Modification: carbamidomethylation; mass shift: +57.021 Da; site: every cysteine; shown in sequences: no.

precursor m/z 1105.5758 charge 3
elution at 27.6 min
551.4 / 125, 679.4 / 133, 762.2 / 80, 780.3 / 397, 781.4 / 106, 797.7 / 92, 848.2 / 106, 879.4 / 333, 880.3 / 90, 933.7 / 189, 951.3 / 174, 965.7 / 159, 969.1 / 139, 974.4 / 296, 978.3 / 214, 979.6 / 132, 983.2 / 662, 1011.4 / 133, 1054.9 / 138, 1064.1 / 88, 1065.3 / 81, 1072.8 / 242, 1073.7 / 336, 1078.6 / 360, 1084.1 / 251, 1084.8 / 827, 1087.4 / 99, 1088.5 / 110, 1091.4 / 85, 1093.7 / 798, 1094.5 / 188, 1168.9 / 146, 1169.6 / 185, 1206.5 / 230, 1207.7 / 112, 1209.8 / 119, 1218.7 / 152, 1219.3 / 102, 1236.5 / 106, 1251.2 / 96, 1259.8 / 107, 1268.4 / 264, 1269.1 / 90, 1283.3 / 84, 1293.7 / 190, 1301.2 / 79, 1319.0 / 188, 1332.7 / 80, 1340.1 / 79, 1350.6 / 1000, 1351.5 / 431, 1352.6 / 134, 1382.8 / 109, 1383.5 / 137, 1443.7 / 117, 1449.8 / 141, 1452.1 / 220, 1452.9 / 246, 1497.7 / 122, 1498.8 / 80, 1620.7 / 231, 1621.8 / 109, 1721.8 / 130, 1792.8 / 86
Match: TYM(+15.99)PKLNKTLTGSAATGNVGSIDVVTGATESSK 0.98
Modifications: oxidation on M3
Elemental formula: C140H236N38O52S
Precursor mass error: +10.4 ppm
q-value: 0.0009
Measured neutral mass: 3313.706 Da
Order not fixed by the main ion series: T1-M3, P4-K5, N7-A14, G17-N18, S21-D23, G27-A28, T29-E30, S31-K33
Peak labels: y5 (551.4), y7 (679.4), y8 (780.3), y9 (879.4), y10 (978.3), y13 (1293.7), y14 (1350.6), y15 (1449.8), y17 (1620.7), y18 (1721.8), y19 (1792.8), y27++ (1283.3), y28++ (1340.1), y30++ (1452.1), b15++ (797.7), b16++ (848.2), b18++ (933.7), b19++ (983.2), b20++ (1011.4), b23++ (1169.6), b24++ (1218.7), b25++ (1268.4), b26++ (1319.0), b28++ (1382.8), b30++ (1497.7), y14-H2O (1332.7), b24-H2O++ (1209.8), y8-H2O or b14++ (762.2), y23++ or b21++ (1054.9), y11 or b9 (1093.7), y12 or b10 (1206.5), y8 isotope (781.4), y9 isotope (880.3), y14 isotope (1351.5), y17 isotope (1621.8)

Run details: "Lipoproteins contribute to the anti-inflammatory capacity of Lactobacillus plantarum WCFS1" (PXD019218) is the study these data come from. Sample: Lactiplantibacillus plantarum WCFS1. Culture supernatant proteins TCA-precipitated, SDS-PAGE, five gel slices per sample, in-gel trypsin digestion, C18 cleanup, nanoLC (EASY-nLC) on LTQ Orbitrap XL, label-free quantitation. Recorded for this sample: strain: WCFS1; material: culture supernatant proteins; medium: chemically defined medium; extract: TCA precipitation, SDS-PAGE gel slices; genotype: lgt deletion mutant; fraction: gel slice 5. Cleavage enzyme: trypsin. Fragmentation was carried out by CID. Fragment m/z values are accurate only to about 0.5.